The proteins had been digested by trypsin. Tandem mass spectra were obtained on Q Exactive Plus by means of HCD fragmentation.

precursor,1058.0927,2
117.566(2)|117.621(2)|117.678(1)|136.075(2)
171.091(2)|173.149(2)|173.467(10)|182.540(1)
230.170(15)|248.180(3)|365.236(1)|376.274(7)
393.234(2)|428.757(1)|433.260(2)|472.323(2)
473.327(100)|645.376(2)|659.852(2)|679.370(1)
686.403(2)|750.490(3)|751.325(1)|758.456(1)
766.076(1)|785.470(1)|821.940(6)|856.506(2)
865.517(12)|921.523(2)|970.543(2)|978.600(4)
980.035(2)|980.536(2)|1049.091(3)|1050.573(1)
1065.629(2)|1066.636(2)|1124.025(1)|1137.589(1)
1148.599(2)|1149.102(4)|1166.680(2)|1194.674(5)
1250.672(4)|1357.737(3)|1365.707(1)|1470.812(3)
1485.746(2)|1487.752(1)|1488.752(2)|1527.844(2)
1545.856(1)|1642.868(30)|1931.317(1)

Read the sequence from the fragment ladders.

The neutral mass calculated from the precursor m/z 1058.0927 and charge 2+ is 2114.171 Da.

y-ion ladder, read starting at the C-terminus, from H2O plus a proton (19.018):
y1 376.274: +357.256 = K(+229.16)
y2 473.327: +97.053 = P
y4 645.376: +172.049 = a gap, perhaps D + G
y5 758.456: +113.080 = L/I
y6 921.523: +163.067 = Y
y7 1050.573: +129.050 = E
y8 1137.589: +87.016 = S
y9 1250.672: +113.083 = L/I
y10 1365.707: +115.035 = D
From the last y ion to the whole peptide (MH+): 749.47 = a gap, perhaps K(+229.16) + Y, after taking off the terminal +229.16

The b ladder begins at 1.007 (a proton) and is read from the N-terminus:
b1 393.234: +392.227 = Y with the terminal +229.16
b2 750.490: +357.256 = K(+229.16)
b3 865.517: +115.027 = D
b4 978.600: +113.083 = L/I
b5 1065.629: +87.029 = S
b6 1194.674: +129.045 = E
b7 1357.737: +163.063 = Y
b8 1470.812: +113.075 = L/I
b9 1527.844: +57.032 = G
b10 1642.868: +115.024 = D
Gap from the last b ion to MH+ - H2O: 454.30 = a gap, perhaps K(+229.16) + P

Peptide: [+229.1629]-YK[+229.1629]DISEYLGDPK[+229.1629] | calculated mass: 2114.187 Da. Caveat: nothing in these steps tells L from I.

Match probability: 0.90
What each peak is: y1+ at 376.274, y2+ at 473.327, y4+ at 645.376, y5+ at 758.456, y6+ at 921.523, y7+ at 1050.573, y8+ at 1137.589, y9+ at 1250.672, y10+ at 1365.707, b1+ at 393.234, b2+ at 750.490, b3+ at 865.517, b4+ at 978.600, b5+ at 1065.629, b6+ at 1194.674, b7+ at 1357.737, b7++ at 679.370, b8+ at 1470.812, b9+ at 1527.844, b10+ at 1642.868, b10++ at 821.940, a1+ at 365.236, a6+ at 1166.680, precursor-H2O++ at 1049.091, Y immonium at 136.075, whole tag at 230.170, b5+ 13C at 1066.636